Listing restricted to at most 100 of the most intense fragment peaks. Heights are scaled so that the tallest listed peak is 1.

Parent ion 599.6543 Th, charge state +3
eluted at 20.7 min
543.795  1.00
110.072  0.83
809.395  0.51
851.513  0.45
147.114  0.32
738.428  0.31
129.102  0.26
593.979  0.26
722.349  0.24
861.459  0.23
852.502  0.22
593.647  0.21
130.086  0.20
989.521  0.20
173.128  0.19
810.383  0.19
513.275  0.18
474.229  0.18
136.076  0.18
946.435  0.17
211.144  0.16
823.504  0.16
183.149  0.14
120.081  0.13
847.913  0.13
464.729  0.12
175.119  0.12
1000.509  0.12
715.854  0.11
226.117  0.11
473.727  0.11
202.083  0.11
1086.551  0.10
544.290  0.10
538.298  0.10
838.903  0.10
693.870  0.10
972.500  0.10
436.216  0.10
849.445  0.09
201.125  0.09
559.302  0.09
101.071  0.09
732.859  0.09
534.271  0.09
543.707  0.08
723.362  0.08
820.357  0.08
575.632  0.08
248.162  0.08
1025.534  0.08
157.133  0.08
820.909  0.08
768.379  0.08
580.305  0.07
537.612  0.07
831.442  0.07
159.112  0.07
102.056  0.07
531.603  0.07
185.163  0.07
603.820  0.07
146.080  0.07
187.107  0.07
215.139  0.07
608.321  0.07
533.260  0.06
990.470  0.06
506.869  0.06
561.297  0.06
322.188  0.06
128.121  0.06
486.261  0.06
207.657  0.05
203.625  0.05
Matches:
  RPINSVALHSNFQASR, high, 90%
Chemical formula: C77H125N27O23
Error: -1.7 ppm
Explained intensity: 35%
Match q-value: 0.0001
Precursor neutral mass: 1795.941 Da
Ion assignments: 175.119 y1 | 608.321 y5 | 722.349 y6 | 809.395 y7 | 946.435 y8 | 473.727 y8^2 | 715.854 y13^2 | 738.428 b7 | 851.513 b8 | 538.298 b10^2 | 464.729 y8-18^2 | 593.647 precursor-18^3 | 593.979 precursor-17^3 | 322.188 int. ALH | 101.071 immonium Q | 110.072 immonium H | 120.081 immonium F

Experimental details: This sample is of Saccharomyces cerevisiae origin. Digestion of the proteins employed trypsin.